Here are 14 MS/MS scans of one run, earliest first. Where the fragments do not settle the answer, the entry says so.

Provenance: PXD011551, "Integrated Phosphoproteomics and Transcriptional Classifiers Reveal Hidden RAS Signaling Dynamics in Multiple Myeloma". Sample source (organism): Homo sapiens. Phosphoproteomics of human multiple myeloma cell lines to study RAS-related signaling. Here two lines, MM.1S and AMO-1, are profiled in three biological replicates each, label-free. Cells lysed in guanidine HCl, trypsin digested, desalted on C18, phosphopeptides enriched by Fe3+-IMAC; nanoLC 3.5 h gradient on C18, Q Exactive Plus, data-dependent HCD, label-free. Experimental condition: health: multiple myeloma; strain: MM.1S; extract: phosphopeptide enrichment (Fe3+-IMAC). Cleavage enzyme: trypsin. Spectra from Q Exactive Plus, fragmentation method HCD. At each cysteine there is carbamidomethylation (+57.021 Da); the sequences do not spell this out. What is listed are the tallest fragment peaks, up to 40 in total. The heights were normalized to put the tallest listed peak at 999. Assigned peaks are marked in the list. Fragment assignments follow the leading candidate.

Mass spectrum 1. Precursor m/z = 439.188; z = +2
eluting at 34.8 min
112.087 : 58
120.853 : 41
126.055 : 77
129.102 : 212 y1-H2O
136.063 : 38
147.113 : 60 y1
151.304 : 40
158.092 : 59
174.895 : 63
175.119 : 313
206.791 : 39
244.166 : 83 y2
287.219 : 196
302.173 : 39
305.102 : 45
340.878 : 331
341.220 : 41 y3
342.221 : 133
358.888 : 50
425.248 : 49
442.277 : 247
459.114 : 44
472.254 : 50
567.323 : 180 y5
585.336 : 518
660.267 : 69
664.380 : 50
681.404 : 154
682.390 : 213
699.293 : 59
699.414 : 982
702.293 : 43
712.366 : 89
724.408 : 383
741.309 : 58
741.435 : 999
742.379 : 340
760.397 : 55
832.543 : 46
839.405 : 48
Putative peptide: ET[+79.9663]EPPPK
Conf.: high
Next best: none in contention
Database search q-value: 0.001
Measured neutral mass: 876.361 Da

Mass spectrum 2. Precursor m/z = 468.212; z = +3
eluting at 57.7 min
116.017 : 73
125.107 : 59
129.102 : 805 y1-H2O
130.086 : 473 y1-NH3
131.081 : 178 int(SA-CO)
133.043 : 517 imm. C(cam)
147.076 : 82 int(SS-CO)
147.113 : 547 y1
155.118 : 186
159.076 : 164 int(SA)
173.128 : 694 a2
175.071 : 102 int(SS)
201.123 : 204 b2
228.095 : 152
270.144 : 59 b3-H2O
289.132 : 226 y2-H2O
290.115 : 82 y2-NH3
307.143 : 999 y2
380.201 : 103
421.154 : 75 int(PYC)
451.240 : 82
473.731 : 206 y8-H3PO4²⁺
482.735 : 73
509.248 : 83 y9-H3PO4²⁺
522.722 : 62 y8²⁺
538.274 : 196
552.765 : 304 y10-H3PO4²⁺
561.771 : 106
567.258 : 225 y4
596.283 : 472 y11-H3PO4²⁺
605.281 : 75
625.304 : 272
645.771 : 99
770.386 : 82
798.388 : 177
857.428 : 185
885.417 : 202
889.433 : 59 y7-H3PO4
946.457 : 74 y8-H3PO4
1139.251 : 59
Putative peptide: LSSAGPRS[+79.9663]PYCK
Conf.: very high
Next best: none in contention
Measured neutral mass: 1401.614 Da

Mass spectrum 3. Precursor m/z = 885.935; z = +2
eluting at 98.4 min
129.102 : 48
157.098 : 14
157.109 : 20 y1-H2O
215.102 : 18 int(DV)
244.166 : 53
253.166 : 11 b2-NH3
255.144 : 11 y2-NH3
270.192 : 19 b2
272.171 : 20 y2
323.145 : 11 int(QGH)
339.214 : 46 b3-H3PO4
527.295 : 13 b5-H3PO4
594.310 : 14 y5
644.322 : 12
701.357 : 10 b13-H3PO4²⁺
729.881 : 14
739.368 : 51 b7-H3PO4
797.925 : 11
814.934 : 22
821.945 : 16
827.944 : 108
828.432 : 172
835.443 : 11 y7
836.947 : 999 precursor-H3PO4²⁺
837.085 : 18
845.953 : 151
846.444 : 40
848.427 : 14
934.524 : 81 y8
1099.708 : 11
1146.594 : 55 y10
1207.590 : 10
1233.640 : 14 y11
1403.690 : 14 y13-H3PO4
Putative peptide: RLS[+79.9663]TSPDVIQGHQPR
Conf.: moderate
Next best: RLSTS[+79.9663]PDVIQGHQPR, very low; RLST[+79.9663]SPDVIQGHQPR, very low
Too few site-determining ions to place the modification firmly.
Measured neutral mass: 1769.855 Da

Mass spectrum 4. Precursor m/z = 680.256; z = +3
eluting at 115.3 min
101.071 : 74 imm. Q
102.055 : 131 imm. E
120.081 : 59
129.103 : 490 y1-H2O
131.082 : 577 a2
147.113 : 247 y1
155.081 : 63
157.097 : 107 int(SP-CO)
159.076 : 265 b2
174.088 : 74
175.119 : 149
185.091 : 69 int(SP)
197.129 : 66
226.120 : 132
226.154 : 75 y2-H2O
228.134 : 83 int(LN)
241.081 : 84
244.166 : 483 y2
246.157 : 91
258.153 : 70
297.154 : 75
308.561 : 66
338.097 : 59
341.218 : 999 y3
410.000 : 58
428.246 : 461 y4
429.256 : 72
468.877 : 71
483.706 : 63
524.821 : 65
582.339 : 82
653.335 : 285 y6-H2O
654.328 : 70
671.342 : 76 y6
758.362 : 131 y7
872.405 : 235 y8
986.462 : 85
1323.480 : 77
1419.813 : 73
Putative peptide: SAS[+79.9663]SDTS[+79.9663]EELNSQDSPPK
Conf.: very low
Next best: SASS[+79.9663]DTS[+79.9663]EELNSQDSPPK, very low; SAS[+79.9663]S[+79.9663]DTSEELNSQDSPPK, very low; SAS[+79.9663]SDT[+79.9663]SEELNSQDSPPK, very low
Too few site-determining ions to place the modification firmly.
Measured neutral mass: 2037.746 Da

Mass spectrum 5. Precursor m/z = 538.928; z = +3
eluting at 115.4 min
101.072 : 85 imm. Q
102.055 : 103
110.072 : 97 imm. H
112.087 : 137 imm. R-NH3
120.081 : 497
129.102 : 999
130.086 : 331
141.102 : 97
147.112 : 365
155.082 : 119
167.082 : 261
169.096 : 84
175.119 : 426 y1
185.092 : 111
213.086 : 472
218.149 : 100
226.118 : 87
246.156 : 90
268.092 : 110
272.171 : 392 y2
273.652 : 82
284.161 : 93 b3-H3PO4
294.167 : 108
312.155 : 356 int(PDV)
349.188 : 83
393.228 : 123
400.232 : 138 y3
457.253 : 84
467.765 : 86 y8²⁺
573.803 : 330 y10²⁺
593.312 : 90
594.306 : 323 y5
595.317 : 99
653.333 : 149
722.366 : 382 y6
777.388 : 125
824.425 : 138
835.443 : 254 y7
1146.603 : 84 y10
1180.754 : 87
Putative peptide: LS[+79.9663]TSPDVIQGHQPR
Conf.: low
Next best: LSTS[+79.9663]PDVIQGHQPR, very low; LST[+79.9663]SPDVIQGHQPR, very low
Too few site-determining ions to place the modification firmly.
Measured neutral mass: 1613.762 Da

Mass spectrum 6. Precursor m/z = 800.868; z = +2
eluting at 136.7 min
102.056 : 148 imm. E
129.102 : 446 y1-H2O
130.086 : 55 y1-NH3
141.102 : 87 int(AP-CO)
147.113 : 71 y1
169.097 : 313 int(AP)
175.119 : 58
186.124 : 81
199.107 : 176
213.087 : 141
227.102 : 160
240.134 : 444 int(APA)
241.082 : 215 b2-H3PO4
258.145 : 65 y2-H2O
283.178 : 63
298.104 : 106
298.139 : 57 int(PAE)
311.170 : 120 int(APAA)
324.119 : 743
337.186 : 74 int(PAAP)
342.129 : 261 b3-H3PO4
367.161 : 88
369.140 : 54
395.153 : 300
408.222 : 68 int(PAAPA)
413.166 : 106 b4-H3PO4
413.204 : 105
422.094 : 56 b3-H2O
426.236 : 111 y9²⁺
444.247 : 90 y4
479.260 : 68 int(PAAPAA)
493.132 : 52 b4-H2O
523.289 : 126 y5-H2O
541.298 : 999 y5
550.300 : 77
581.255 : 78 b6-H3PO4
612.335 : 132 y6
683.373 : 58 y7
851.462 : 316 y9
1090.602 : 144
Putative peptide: [+42.0106]-S[+79.9663]ETAPAAPAAAPPAEK
Conf.: high
Next best: none in contention
Measured neutral mass: 1599.721 Da

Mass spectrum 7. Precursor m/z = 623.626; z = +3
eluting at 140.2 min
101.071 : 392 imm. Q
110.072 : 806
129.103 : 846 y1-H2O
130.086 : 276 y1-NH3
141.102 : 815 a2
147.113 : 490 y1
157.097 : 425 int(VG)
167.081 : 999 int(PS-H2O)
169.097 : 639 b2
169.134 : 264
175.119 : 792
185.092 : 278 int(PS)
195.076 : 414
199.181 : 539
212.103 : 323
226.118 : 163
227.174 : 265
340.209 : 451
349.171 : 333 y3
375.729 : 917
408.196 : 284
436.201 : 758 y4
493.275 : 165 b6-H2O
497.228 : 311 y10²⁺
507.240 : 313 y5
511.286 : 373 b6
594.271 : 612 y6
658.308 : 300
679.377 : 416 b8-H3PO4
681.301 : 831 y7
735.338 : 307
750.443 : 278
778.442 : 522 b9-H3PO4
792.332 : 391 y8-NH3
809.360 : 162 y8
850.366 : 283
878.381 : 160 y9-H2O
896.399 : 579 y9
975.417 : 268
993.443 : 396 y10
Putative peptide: APVGSVVS[+79.9663]VPSQSSASSDK
Conf.: high
Next best: APVGS[+79.9663]VVSVPSQSSASSDK, very low
Too few site-determining ions to place the modification firmly.
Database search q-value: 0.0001
Measured neutral mass: 1867.856 Da

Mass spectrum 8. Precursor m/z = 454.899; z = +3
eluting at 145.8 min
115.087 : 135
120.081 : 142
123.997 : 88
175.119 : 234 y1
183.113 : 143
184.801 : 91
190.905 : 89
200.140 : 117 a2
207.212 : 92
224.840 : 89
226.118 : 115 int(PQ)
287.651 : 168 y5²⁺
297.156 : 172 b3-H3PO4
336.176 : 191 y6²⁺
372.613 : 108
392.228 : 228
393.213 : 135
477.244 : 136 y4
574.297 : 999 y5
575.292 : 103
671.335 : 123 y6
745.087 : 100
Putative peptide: QVS[+79.9663]LIAPPQSSR
Conf.: high
Next best: none in contention
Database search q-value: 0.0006
Measured neutral mass: 1361.675 Da

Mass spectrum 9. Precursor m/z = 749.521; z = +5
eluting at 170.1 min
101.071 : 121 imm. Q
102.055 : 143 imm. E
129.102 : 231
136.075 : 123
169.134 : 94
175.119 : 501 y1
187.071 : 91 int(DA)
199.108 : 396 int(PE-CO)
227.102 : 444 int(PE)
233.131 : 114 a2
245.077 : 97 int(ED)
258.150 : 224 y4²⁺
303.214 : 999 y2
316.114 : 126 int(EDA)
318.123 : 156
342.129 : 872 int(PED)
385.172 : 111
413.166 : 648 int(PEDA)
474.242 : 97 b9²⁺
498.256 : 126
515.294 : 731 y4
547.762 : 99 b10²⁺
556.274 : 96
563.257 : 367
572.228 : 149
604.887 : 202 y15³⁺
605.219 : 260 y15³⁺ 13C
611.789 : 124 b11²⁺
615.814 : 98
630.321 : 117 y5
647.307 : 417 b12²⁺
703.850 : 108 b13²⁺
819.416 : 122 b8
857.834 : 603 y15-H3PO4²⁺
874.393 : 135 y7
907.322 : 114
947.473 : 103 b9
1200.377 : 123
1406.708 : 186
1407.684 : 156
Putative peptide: M[+15.9949]LPHAPGVQM[+15.9949]QAIPEDAIPEES[+79.9663]GDEDEDDPDKR
Conf.: high
Next best: none in contention
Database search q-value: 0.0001
Measured neutral mass: 3742.569 Da

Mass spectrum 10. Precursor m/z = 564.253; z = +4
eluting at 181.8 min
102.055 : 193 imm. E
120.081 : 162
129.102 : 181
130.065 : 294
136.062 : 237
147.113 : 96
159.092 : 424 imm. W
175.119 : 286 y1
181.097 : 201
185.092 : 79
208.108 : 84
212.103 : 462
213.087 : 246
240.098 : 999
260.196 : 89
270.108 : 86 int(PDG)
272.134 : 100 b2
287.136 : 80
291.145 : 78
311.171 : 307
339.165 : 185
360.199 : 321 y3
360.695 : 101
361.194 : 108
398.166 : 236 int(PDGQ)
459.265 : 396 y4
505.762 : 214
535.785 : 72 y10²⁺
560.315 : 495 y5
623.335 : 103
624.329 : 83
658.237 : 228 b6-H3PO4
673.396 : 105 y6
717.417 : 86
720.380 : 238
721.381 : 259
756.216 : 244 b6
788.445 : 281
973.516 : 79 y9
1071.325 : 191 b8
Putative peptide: RDS[+79.9663]SDDWEIPDGQITVGQR
Conf.: low
Next best: RDSS[+79.9663]DDWEIPDGQITVGQR, low
Too few site-determining ions to place the modification firmly.
Measured neutral mass: 2252.983 Da

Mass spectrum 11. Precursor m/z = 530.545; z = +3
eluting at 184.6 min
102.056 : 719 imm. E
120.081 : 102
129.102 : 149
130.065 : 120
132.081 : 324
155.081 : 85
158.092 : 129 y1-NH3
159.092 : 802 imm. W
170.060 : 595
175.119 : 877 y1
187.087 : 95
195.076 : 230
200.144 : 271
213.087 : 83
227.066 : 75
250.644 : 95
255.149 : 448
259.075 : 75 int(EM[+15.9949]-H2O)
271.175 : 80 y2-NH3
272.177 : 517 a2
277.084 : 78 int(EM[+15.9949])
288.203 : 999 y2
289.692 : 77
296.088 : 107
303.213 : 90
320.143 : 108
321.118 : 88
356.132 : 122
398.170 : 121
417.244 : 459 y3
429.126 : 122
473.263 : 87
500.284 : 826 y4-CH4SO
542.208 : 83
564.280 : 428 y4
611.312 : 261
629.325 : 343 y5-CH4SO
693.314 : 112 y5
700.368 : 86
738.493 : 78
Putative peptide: WLDES[+79.9663]DAEM[+15.9949]ELR
Conf.: high
Next best: none in contention
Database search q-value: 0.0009
Measured neutral mass: 1588.613 Da

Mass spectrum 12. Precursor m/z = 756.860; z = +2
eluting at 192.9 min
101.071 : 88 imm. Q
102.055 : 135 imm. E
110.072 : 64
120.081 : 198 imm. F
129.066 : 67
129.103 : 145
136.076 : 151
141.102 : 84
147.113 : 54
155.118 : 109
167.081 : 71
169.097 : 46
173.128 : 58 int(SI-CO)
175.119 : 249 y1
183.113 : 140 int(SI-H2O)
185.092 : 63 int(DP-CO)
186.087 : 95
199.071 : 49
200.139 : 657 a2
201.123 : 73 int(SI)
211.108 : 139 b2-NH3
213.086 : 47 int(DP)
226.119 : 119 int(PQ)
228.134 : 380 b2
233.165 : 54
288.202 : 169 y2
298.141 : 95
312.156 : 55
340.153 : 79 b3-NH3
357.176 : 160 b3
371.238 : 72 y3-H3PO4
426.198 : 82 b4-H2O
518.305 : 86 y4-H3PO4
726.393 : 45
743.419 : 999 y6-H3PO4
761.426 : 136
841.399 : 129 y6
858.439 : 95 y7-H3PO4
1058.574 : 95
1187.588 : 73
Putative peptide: NLESIDPQFT[+79.9663]IR
Conf.: very high
Next best: none in contention
Measured neutral mass: 1511.705 Da

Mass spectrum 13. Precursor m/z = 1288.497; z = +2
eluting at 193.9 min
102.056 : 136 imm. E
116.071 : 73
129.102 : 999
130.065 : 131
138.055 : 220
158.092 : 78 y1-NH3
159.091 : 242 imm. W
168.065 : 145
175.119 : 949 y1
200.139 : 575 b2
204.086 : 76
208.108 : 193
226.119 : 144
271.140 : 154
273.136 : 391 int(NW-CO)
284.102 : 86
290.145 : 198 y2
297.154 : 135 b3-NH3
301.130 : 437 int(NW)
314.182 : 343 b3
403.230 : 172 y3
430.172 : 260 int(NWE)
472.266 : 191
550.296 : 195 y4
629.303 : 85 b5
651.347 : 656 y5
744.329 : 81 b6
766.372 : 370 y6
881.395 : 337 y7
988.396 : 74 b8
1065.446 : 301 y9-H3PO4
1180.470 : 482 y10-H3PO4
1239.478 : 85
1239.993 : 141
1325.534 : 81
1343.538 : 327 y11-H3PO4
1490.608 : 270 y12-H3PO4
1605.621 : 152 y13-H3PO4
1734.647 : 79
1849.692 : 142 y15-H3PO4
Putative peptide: AKNWEDEDFYDS[+79.9663]DDDTFLDR
Conf.: very high
Next best: none in contention
Measured neutral mass: 2574.979 Da

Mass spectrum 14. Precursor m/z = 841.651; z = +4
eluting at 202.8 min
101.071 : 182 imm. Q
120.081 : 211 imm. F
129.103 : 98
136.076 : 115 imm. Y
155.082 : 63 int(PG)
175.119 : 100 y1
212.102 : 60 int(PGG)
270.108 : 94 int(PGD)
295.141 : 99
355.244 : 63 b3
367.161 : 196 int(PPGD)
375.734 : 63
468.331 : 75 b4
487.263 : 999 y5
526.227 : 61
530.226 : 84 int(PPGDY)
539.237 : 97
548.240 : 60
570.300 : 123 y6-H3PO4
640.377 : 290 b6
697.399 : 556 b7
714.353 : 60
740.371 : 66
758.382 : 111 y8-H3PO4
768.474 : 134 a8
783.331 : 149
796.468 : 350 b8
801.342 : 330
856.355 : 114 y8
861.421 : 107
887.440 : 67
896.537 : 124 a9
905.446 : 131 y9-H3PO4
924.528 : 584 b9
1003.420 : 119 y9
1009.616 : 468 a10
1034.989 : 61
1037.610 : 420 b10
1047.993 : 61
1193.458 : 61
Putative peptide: RVVLGDGVQLPPGDYSTT[+79.9663]PGGTLFSTT[+79.9663]PGGTR
Conf.: low
Next best: RVVLGDGVQLPPGDYS[+79.9663]TTPGGTLFSTT[+79.9663]PGGTR, very low; RVVLGDGVQLPPGDYSTTPGGT[+79.9663]LFSTT[+79.9663]PGGTR, very low; RVVLGDGVQLPPGDYST[+79.9663]TPGGTLFSTT[+79.9663]PGGTR, very low
Too few site-determining ions to place the modification firmly.
Measured neutral mass: 3362.575 Da